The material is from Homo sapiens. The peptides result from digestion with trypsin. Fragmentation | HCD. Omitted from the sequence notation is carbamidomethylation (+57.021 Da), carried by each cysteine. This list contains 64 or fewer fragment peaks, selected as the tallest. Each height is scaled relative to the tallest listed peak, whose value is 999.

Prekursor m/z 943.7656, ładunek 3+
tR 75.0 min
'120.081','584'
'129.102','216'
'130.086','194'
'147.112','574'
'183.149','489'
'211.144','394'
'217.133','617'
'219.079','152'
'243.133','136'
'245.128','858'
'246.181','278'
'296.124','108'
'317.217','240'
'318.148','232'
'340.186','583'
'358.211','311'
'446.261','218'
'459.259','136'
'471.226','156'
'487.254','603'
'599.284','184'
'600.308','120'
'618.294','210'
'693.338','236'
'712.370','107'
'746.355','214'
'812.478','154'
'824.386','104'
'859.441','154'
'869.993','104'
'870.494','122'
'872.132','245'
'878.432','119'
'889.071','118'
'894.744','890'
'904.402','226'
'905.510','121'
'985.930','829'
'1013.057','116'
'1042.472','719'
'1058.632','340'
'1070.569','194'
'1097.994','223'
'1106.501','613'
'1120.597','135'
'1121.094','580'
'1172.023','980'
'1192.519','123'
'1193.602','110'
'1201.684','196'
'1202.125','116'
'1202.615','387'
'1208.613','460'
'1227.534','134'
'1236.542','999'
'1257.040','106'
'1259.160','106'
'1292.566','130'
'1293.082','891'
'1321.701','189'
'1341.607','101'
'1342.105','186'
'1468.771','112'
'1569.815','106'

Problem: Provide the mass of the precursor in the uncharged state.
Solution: 2828.275 Da, which is the difference m/z − 1.00728 multiplied by 3.

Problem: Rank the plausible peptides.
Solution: FPLEMQIYCFDADRFSSFEEAVK [0.99]

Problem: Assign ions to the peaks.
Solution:
147.112 → y1
246.181 → y2
317.217 → y3
446.261 → y4
600.308 → y10^2
693.338 → y12^2
824.386 → y14^2
904.402 → y15^2
985.930 → y16^2
1042.472 → y17^2
1106.501 → y18^2
1172.023 → y19^2
1236.542 → y20^2
1293.082 → y21^2
1341.607 → y22^2
894.744 → y22^3
245.128 → b2
358.211 → b3
487.254 → b4
618.294 → b5
746.355 → b6
859.441 → b7
1192.519 → b19^2
1257.040 → b20^2
1292.566 → b21^2
129.102 → y1-H2O
130.086 → y1-NH3
1097.994 → y18-NH3^2
1227.534 → y20-H2O^2
217.133 → a2
459.259 → a4
183.149 → PL-CO internal
211.144 → PL internal
243.133 → LE internal
340.186 → PLE internal
471.226 → PLEM internal
599.284 → PLEMQ internal
712.370 → PLEMQI internal
120.081 → Imm-F
1342.105 → y22^2 13C